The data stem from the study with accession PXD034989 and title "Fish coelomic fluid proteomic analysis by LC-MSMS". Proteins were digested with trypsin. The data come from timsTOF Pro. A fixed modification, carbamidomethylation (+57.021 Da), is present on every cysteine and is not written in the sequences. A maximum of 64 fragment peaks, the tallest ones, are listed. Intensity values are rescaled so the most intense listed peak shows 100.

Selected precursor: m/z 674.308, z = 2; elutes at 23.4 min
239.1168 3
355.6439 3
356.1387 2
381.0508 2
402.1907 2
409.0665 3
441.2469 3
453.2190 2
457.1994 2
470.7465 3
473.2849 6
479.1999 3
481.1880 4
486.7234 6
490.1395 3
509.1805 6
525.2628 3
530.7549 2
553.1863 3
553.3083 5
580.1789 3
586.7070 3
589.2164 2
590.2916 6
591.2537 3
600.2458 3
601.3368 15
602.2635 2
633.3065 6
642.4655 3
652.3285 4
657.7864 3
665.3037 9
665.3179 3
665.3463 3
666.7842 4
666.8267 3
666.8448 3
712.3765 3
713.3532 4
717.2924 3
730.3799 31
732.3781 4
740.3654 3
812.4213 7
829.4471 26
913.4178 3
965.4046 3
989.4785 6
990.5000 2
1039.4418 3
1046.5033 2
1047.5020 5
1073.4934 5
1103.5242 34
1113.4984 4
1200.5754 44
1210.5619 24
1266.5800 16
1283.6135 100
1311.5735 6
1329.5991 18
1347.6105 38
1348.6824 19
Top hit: M[Oxidation]PGGCVEQNLAR (99%)
Monoisotopic mass: 1346.6071 Da
Matched intensity: 42%
Cleavages seen: 8 of 11
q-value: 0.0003
Measured neutral mass: 1346.601 Da
Fragment annotation:
mz,ion
473.28,y4
601.34,y5 +Q
730.38,y6 +E
829.45,y7 +V
989.48,y8 +C
1046.50,y9 +G
1103.52,y10 +G
1200.58,y11 +P
712.38,y6-18
713.35,y6-17
812.42,y7-17
486.72,y8-17^2
665.30,p-18^2
1347.61,p
600.25,internal PGGCVE